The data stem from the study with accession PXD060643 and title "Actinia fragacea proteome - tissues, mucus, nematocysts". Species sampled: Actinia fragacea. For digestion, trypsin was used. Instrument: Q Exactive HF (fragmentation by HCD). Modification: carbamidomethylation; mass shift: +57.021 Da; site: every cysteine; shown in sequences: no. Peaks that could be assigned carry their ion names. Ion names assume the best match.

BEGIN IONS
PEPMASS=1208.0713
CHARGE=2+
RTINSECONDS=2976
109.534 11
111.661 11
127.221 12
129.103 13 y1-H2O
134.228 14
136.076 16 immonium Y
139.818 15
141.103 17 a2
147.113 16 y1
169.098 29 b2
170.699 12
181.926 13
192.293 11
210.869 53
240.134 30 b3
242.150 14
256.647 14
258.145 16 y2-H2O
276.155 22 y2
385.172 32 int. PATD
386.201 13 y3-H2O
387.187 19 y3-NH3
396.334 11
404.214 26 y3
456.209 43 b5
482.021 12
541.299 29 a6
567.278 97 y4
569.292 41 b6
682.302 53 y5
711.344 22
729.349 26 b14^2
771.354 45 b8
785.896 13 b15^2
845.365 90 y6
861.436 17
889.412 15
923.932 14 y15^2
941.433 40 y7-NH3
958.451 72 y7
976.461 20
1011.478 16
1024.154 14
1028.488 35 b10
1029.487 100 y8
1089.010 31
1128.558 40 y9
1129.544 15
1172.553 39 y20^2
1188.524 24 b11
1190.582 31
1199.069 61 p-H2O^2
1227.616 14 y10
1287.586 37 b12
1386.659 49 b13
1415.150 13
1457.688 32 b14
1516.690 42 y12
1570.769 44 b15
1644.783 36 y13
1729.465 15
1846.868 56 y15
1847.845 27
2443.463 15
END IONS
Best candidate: APATDISDKECVVALYDYQEK
Estimated probability: 99%
Mods: only the fixed ones; Chemical formula: C105H163N25O38S; Calculated monoisotopic mass: 2414.1312 Da; Precursor error: -1.3 ppm; Matched intensity: 76%; Cleavage: one end was not made by the enzyme; Order not fixed by the main ion series: T4-D5, S7-D8